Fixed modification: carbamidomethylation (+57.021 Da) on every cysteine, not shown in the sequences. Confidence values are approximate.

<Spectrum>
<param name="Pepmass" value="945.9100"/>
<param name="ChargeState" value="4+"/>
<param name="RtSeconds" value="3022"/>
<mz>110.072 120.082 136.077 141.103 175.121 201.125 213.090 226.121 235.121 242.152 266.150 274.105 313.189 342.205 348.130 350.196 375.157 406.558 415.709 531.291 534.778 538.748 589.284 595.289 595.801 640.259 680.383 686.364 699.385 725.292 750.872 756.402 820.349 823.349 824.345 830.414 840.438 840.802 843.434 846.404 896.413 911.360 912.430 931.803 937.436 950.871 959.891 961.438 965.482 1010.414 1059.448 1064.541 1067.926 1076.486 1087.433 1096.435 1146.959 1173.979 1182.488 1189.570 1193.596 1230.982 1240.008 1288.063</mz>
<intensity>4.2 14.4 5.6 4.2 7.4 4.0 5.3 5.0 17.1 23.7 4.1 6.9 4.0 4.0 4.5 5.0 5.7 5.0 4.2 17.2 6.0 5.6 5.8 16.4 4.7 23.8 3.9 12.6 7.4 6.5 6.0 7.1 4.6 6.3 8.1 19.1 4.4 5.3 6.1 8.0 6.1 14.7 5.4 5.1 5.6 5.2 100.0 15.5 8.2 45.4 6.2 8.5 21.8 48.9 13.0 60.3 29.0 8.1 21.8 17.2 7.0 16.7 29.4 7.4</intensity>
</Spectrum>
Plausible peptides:
1. LQAEM(ox)LQMDLIDATGDTPGAEDDEEDDDEERAAR 75%
2. LQAEMLQM(ox)DLIDATGDTPGAEDDEEDDDEERAAR 25%
Protein: C-Jun-amino-terminal kinase-interacting protein 1 (MAPK8IP1, Q9UQF2)
Taxon: Homo sapiens
Fragment assignments (first sequence):
- 959.891: y17 2+
- 1096.435: y20 2+
- 1076.486: b9
- 1010.414: y18 2+
- 1240.008: y23 2+
- 1146.959: y21 2+
- 640.259: y17 3+
- 242.152: b2
- 1067.926: y19 2+
- 1182.488: y22 2+
- 830.414: b7
- 1189.570: b10
- 1230.982: y23-H2O 2+
- 911.360: y16 2+
- 1087.433: y20-H2O 2+
- 1173.979: y22-NH3 2+
- 846.404: y7
- 175.121: y1
- 274.105: internal-TGD
- 725.292: y12 2+
- 1059.448: b9-NH3
- 375.157: internal-TGDT
- 950.871: y17-H2O 2+
- 226.121: internal-PGA
- 313.189: b3
- 342.205: internal-DLI

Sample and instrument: Source species: Homo sapiens. The sample was digested using trypsin. Spectra were acquired by HCD fragmentation.